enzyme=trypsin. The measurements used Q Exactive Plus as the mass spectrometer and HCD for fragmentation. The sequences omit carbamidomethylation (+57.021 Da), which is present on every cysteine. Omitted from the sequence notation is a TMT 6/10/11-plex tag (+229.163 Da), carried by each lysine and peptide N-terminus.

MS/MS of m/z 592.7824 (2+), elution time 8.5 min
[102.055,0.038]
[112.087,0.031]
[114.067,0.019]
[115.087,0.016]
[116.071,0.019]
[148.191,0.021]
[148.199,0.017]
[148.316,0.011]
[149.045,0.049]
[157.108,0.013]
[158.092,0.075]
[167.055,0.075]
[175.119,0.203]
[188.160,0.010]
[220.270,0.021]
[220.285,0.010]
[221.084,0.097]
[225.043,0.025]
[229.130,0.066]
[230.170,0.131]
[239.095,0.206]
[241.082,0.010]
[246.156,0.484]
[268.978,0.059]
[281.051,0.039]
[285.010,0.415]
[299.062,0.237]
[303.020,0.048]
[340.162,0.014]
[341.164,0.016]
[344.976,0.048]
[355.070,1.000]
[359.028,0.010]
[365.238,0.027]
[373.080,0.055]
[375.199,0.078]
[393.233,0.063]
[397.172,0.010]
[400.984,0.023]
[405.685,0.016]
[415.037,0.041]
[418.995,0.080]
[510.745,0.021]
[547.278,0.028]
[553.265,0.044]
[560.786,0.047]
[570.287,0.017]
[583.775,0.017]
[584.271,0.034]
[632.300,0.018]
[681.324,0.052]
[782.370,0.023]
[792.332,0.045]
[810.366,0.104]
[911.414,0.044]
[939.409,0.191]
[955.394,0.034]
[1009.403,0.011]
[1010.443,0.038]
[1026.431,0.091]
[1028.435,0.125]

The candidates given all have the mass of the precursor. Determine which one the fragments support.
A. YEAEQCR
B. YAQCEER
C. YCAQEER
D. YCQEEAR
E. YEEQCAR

YCQEEAR (D). Matched b and y ions: 4 for A, 4 for B, 6 for C, 11 for D and 6 for E.

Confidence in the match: firm
Fragment assignments: 175.119 = y1, 246.156 = y2, 375.199 = y3, 632.300 = y5, 792.332 = y6, 393.233 = b1, 553.265 = b2, 681.324 = b3, 810.366 = b4, 939.409 = b5, 1010.443 = b6, 157.108 = y1-H2O, 158.092 = y1-NH3, 229.130 = y2-NH3, 365.238 = a1, 782.370 = a4, 911.414 = a5, 583.775 = precursor-H2O(2+), 584.271 = precursor-NH3(2+), 102.055 = imm. E, 112.087 = imm. R-NH3, 230.170 = tag ion